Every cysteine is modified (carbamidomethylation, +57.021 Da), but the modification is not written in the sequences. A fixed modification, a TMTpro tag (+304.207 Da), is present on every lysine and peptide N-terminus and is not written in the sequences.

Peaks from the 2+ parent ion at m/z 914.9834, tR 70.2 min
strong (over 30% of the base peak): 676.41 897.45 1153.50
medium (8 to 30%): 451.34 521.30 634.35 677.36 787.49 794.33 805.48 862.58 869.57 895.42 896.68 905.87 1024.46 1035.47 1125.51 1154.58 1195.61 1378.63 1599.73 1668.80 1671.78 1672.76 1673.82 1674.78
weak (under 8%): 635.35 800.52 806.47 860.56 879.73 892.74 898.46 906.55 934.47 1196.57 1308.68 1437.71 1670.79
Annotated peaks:
451.34 y1
521.30 b2
634.35 b3
635.35 b3 M+1
676.41 y3
677.36 y3 M+1
787.49 y4-H2O
794.33 b4
805.48 y4
806.47 y4 M+1
895.42 b5
905.87 p-H2O^2
934.47 y5
1024.46 b6
1035.47 y6
1125.51 a7
1153.50 b7
1154.58 b7 M+1
1195.61 y7
1196.57 y7 M+1
1308.68 y8
1378.63 b9
1437.71 y9
Putative peptide: SEICTEEPQK [almost certain]
PTMs: only the fixed ones
Calculated mass: 1827.9534 Da
Precursor error: -0.6 ppm
Intensity explained: 71%
Bonds covered: 8 of 9
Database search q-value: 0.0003
Stretches of unproven order: P8-Q9

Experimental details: Sample from Homo sapiens. Biotin-labelled proteins captured on streptavidin magnetic beads, eluted by boiling, digested, TMT labelled, peptides fractionated; LC-MS/MS on Q Exactive Orbitrap. Conditions of this sample: strain: HEK293; material: streptavidin pulldown of cell lysate; extract: biotinylated proteins (BASU proximity labelling, streptavidin enrichment); mixed conditions: ZIKV sfRNA-BoxB or control RNA motif, Zika virus or mock infection. The peptides come from proteins digested with trypsin. Peptides were fragmented with CID and the spectra were recorded on Q Exactive HF. Low-resolution MS/MS; allow 0.5 m/z on fragment masses.